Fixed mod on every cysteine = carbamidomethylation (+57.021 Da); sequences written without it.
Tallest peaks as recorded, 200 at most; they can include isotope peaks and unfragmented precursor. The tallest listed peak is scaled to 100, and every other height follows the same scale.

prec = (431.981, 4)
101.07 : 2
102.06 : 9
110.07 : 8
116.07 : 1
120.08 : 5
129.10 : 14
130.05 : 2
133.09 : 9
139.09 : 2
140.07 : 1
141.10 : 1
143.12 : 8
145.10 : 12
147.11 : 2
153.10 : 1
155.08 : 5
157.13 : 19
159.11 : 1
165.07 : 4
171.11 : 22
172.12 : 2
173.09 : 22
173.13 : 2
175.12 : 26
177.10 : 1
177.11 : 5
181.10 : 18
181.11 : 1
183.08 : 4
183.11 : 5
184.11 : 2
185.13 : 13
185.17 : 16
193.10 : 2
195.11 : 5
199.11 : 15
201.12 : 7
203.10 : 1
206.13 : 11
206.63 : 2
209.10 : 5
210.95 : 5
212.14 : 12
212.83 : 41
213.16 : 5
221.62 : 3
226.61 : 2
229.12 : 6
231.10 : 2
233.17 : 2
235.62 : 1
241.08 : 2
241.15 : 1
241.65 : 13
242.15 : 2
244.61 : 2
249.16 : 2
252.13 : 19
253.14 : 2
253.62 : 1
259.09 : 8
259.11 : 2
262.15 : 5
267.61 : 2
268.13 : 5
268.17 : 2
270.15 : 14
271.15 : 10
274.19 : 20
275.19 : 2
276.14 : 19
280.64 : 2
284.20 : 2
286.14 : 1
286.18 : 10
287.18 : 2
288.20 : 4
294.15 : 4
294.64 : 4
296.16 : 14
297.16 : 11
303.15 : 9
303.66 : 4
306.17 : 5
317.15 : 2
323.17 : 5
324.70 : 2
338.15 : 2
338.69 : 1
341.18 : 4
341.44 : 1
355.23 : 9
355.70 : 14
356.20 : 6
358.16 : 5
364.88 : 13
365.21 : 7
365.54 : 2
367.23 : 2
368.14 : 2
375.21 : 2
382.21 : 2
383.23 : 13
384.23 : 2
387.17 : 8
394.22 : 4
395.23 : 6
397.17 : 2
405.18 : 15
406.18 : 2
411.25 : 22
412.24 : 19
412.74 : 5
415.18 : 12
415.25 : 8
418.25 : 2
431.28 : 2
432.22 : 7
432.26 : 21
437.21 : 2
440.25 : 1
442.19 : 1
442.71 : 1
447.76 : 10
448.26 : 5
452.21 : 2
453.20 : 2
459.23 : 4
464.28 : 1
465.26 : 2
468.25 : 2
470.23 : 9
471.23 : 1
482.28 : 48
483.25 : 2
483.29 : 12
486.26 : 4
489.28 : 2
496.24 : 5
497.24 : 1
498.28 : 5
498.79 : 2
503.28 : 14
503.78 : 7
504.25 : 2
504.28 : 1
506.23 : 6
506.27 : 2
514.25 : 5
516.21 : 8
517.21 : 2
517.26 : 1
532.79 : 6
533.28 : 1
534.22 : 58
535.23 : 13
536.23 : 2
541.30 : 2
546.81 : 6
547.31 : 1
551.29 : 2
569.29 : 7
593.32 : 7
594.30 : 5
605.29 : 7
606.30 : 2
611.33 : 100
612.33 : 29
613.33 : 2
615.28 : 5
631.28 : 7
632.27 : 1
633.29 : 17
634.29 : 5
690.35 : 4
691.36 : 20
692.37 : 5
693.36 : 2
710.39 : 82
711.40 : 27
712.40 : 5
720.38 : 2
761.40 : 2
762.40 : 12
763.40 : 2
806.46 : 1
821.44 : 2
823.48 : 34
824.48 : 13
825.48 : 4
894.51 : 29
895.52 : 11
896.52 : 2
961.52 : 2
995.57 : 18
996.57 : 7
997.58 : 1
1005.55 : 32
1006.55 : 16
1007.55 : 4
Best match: M[Oxidation]KEEVPTALVEAHVR
How sure: high, 99%
Mods: oxidation on M1
Formula: C74H125N21O24S
Theoretical neutral mass: 1723.8927 Da
Cleavages seen: 13 of 14
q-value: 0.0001
Order taken from the database: M1-K2
Interpreted peaks:
102.06	immonium E
110.07	immonium H
145.10	int TA-CO
155.08	int TA-H2O
157.13	int AL-CO
171.11	int PT-CO
172.12	int PT-CO M+1
173.09	int TA
175.12	y1
181.10	int PT-H2O
181.11	int AH-CO
185.13	int AL
185.17	int LV-CO
199.11	int PT
201.12	int EV-CO
206.13	y3++
206.63	y3++ M+1
209.10	int AH
212.14	b2-CH4SO
213.16	int LV
229.12	int EV
231.10	int EE-CO
241.08	int EE-H2O
241.65	y4++
242.15	y4++ M+1
252.13	int PTA-H2O
253.14	int PTA-H2O M+1
259.09	int EE
259.11	b2-NH3
267.61	b4++
268.17	int TAL-H2O
270.15	int PTA
274.19	y2
275.19	y2 M+1
276.14	b2
284.20	int ALV
286.18	int TAL
287.18	int TAL M+1
306.17	y5++
317.15	b5++
338.15	int EAH
341.18	b3-CH4SO
355.70	y6++
356.20	y6++ M+1
358.16	int EEV
364.88	y10+++
365.21	y10+++ M+1
365.54	y10+++ M+2
383.23	int PTAL
384.23	int PTAL M+1
387.17	b3-H2O
394.22	y3-NH3
405.18	b3
406.18	b3 M+1
411.25	y3
412.24	y7++
412.74	y7++ M+1
437.21	int VEAH
442.71	b8-H2O++
447.76	y8++
448.26	y8++ M+1
465.26	y4-NH3
470.23	b4-CH4SO
471.23	b4-CH4SO M+1
482.28	y4
483.29	y4 M+1
486.26	int KEEV
489.28	y9-H2O++
498.28	y9++
498.79	y9++ M+1
506.23	a4
516.21	b4-H2O
517.21	b4-H2O M+1
534.22	b4
535.23	b4 M+1
536.23	b4 M+2
546.81	y10++
547.31	y10++ M+1
569.29	b5-CH4SO
593.32	y5-H2O
594.30	y5-NH3
605.29	a5
606.30	a5 M+1
611.33	y5
612.33	y5 M+1
613.33	y5 M+2
615.28	b5-H2O
633.29	b5
634.29	b5 M+1
710.39	y6
711.40	y6 M+1
712.40	y6 M+2
806.46	y7-NH3
823.48	y7
824.48	y7 M+1
825.48	y7 M+2
894.51	y8
895.52	y8 M+1
896.52	y8 M+2
995.57	y9
996.57	y9 M+1
997.58	y9 M+2

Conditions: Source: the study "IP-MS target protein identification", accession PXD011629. Recorded for this sample: material: SDS-PAGE gel band of immunoprecipitate; treatment: immunoprecipitation with monoclonal antibody; extract: antibody pull-down, in-gel digest. Digestion: trypsin. Fragmentation mode: HCD.